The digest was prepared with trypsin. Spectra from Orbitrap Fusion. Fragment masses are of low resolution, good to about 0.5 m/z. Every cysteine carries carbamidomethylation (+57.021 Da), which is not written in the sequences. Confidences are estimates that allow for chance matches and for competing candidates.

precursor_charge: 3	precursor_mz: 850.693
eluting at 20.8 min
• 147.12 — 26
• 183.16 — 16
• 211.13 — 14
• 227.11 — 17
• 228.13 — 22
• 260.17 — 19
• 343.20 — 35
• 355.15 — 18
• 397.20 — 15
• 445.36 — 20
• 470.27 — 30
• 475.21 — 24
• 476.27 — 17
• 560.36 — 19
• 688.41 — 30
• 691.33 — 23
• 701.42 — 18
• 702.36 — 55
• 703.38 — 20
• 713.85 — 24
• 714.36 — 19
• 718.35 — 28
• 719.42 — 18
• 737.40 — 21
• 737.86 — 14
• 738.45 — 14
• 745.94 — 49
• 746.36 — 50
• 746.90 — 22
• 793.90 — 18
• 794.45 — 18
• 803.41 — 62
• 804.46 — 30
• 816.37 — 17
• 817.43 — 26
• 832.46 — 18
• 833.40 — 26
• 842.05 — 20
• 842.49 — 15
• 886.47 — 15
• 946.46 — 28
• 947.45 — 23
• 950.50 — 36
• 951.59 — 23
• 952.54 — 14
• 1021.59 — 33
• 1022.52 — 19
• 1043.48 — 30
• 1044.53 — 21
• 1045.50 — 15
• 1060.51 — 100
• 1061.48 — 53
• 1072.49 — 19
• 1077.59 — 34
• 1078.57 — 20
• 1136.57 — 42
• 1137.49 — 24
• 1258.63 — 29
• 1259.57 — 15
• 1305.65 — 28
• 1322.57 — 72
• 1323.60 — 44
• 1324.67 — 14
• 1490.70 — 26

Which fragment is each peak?
y1	147.12
y2	260.17
y4	445.36
y5	560.36
y6	688.41
y7	803.41
y8	950.50
y9	1021.59
y10	1136.57
y12	1322.57
y14	1490.70
y14++	745.94
b2	228.13
b3	343.20
b6	702.36
b7	817.43
b8	946.46
b9	1060.51
y15-H2O++	793.90
b2-NH3	211.13
b9-NH3	1043.48
b6 isotope	703.38
y7 isotope	804.46
y8 isotope	951.59
y9 isotope	1022.52
b9-NH3 isotope	1044.53
b9 isotope	1061.48
y10 isotope	1137.49
y12 isotope	1323.60

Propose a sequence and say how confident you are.
INDPDFDENPAGEDAM(ox)DQDNALK
Estimated confidence: 0.99
Other candidates: n/a

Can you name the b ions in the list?
b2, b3, b6, b7, b8 and b9.